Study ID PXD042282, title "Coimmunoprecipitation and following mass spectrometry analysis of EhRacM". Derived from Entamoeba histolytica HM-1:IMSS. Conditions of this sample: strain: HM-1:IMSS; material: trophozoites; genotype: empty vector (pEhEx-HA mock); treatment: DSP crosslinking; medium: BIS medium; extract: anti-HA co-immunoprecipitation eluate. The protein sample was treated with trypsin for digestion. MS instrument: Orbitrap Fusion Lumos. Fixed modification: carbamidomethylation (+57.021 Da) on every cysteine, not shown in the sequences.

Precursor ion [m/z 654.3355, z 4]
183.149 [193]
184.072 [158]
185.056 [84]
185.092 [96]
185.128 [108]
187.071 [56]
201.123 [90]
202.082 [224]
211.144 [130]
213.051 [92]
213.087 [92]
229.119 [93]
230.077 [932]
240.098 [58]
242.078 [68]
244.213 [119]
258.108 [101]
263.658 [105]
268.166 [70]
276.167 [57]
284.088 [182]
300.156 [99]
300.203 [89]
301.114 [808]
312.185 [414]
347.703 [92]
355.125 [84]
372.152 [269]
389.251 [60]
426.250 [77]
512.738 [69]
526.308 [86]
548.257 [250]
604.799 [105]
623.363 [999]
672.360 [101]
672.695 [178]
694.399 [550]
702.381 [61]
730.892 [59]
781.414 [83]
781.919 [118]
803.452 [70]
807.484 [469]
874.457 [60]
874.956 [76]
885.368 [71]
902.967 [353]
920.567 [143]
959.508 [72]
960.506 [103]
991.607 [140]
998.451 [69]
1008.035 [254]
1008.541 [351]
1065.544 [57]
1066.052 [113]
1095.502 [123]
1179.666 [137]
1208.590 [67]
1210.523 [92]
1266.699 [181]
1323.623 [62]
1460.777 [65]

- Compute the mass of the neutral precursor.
  2613.313 Da, the result of (m/z minus 1.00728) times 4.

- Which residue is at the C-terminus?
  The residue is arginine (R).

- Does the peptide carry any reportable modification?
  No modifications to list.

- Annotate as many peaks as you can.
  - 276.17: y2
- 389.25: y3
- 526.31: y4
- 263.66: y4^2+
- 623.36: y5
- 312.19: y5^2+
- 694.40: y6
- 347.70: y6^2+
- 807.48: y7
- 920.57: y8
- 991.61: y9
- 1179.67: y11
- 1266.70: y12
- 702.38: y13^2+
- 1460.78: y14
- 730.89: y14^2+
- 781.41: y15^2+
- 874.46: y16^2+
- 902.97: y17^2+
- 959.51: y18^2+
- 1008.04: y19^2+
- 672.36: y19^3+
- 1065.54: y20^2+
- 230.08: b2
- 301.11: b3
- 372.15: b4
- 213.05: b2-NH3
- 284.09: b3-NH3
- 355.13: b4-NH3
- 202.08: a2
- 183.15: internal-PL-CO
- 185.09: internal-DP-CO
- 185.13: internal-AL
- 187.07: internal-DA
- 201.12: internal-LD-CO
- 211.14: internal-PL
- 213.09: internal-DP
- 229.12: internal-LD
- 258.11: internal-DAA
- 268.17: internal-PLG
- 300.16: internal-ALD
- 672.70: y19^3+ isotope
- 781.92: y15^2+ isotope
- 874.96: y16^2+ isotope
- 1008.54: y19^2+ isotope
- 1066.05: y20^2+ isotope

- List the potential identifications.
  {"NDAALDPLGWTGHSGMAILAPHLTR": "99%"}

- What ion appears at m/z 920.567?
  m/z 920.567, ion y8, the last 8 residues (ILAPHLTR), charge 1+.

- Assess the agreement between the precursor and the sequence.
  The deviation from the calculated m/z of 654.3353 is +0.3 ppm.

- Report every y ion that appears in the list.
  y2, y3, y4, y5, y6, y7, y8, y9, y11, y12, y13, y14, y15, y16, y17, y18, y19 and y20.

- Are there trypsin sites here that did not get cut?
  Missed cleavages: none.